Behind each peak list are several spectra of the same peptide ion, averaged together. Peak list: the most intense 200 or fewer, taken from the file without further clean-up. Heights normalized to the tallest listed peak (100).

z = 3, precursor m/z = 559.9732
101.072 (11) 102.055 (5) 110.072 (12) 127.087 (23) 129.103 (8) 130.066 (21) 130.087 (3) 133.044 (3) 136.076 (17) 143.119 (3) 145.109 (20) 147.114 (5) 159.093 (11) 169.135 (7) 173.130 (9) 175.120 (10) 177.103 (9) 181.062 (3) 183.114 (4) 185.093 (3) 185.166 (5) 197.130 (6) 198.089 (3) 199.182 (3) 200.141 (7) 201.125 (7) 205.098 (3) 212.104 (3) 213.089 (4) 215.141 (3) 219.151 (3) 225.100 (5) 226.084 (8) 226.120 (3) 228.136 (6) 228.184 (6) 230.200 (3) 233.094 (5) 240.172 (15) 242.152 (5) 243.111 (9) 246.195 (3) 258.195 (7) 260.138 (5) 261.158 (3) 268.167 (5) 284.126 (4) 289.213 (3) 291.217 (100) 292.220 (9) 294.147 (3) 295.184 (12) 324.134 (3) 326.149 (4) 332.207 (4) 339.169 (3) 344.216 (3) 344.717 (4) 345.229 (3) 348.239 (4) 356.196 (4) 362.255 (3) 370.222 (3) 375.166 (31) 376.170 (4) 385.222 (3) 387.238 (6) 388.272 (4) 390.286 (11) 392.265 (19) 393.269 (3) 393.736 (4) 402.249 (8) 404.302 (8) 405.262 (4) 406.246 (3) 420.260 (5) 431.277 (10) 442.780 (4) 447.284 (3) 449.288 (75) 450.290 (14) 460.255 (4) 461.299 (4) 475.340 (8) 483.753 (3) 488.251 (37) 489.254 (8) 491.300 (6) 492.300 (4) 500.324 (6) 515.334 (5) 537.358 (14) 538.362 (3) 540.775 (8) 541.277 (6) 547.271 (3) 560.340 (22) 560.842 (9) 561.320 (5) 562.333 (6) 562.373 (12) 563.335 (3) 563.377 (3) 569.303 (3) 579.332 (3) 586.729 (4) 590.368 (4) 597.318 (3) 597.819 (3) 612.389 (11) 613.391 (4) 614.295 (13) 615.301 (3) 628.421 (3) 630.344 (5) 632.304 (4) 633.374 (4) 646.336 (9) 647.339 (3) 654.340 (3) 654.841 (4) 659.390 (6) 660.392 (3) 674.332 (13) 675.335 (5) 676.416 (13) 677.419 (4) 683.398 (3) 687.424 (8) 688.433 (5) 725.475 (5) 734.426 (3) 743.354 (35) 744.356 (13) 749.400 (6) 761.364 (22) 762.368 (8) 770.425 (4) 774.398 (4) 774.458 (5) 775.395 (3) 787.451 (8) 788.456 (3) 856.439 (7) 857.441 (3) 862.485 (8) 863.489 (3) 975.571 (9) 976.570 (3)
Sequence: (itraq4)-DDLWSIQNLGTK(itraq4)
Estimated confidence: confident
Runners-up: none found
Mods: an iTRAQ 4-plex tag on the N-terminus and an iTRAQ 4-plex tag on K12
Calculated mass: 1676.8977 Da
Residues whose order the peaks leave open: I6-Q7
Peak annotations: 101.072 -> imm. Q, 145.109 -> intact tag, 159.093 -> imm. W, 173.130 -> SI-CO internal, 183.114 -> SI-H2O internal, 200.141 -> NL-CO internal, 201.125 -> SI internal, 228.136 -> NL internal, 242.152 -> IQ internal, 243.111 -> QN internal, 260.138 -> b(1), 291.217 -> y(1), 292.220 -> y(1)+i, 356.196 -> IQN internal, 375.166 -> b(2), 376.170 -> b(2)+i, 392.265 -> y(2), 393.269 -> y(2)+i, 393.736 -> y(6)-H2O^2, 431.277 -> y(3)-H2O, 449.288 -> y(3), 450.290 -> y(3)+i, 460.255 -> a(3), 488.251 -> b(3), 489.254 -> b(3)+i, 562.373 -> y(4), 563.377 -> y(4)+i, 646.336 -> a(4), 647.339 -> a(4)+i, 659.390 -> y(5)-NH3, 660.392 -> y(5)-NH3+i, 674.332 -> b(4), 675.335 -> b(4)+i, 676.416 -> y(5), 677.419 -> y(5)+i, 743.354 -> b(5)-H2O, 744.356 -> b(5)-H2O+i, 761.364 -> b(5), 762.368 -> b(5)+i, 787.451 -> y(6)-NH3, 788.456 -> y(6)-NH3+i, 856.439 -> b(6)-H2O, 857.441 -> b(6)-H2O+i

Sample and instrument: The biological material was derived from Plasmodium falciparum. The method of fragmentation was HCD.